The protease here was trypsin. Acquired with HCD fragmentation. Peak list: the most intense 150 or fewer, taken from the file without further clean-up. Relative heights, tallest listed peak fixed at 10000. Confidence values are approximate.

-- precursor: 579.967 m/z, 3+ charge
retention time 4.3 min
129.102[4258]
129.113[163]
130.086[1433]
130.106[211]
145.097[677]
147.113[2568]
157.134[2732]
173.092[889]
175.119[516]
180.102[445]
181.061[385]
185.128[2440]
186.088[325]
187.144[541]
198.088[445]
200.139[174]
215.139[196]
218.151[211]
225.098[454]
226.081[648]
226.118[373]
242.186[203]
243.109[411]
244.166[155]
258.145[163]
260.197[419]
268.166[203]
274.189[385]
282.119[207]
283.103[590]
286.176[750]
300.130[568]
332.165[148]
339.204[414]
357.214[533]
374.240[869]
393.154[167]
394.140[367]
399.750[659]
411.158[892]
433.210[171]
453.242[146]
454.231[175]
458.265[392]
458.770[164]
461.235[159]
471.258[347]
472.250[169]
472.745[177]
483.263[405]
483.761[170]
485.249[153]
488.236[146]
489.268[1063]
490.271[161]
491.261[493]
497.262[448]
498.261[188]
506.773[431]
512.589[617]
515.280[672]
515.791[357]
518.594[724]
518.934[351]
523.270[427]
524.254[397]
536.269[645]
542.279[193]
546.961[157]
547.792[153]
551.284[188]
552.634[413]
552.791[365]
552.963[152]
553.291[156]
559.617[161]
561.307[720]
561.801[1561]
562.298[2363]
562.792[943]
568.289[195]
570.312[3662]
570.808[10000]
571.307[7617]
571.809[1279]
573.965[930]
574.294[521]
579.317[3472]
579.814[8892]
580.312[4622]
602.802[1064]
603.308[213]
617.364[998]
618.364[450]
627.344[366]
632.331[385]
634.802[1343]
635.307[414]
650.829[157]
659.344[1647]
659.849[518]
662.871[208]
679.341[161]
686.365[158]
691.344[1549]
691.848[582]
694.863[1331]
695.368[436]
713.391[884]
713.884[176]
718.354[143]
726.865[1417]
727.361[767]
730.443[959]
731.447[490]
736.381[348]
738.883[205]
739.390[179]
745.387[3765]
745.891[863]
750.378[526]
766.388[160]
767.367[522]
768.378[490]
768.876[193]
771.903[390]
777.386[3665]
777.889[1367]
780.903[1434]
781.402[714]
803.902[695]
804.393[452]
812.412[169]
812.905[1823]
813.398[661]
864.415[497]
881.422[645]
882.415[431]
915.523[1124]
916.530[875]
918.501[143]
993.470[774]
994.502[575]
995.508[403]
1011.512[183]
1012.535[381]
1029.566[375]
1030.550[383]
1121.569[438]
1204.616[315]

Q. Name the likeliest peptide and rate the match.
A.
1. LATAIM[Oxidation]KENAQM[Oxidation]KEK, near certain, 99%

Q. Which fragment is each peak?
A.
129.102 y1-H2O+
745.387 y13-CH4SO++
777.386 y13++
157.134 a2+
147.113 y1+
185.128 b2+
812.905 y14++
659.344 y11-CH4SO++
691.344 y11++
780.903 y14-CH4SO++
130.086 y1-NH3+
726.865 y12++
777.889 y13++ 13C
634.802 y10++
694.863 y12-CH4SO++
602.802 y10-CH4SO++
573.965 p-H2O+++
745.891 y13-CH4SO++ 13C
993.470 y8+
727.361 y12++ 13C
286.176 b3+
518.594 y13+++
781.402 y14-CH4SO++ 13C
803.902 y14-H2O++
691.848 y11++ 13C
357.214 b4+
750.378 y6+
574.294 p-H2O+++ 13C
659.849 y11-CH4SO++ 13C
864.415 y7+
804.393 y14-NH3++
1121.569 y9+
695.368 y12-CH4SO++ 13C
339.204 b4-H2O+
635.307 y10++ 13C
603.308 y10-CH4SO++ 13C
130.106 y1-H2O+ 13C
268.166 b3-H2O+
551.284 y4+
433.210 internal TAIM[Oxidation]
258.145 y2-H2O+
679.341 y5+
332.165 internal AIM[Oxidation]
488.236 y8-H2O++
718.354 y12-NH3++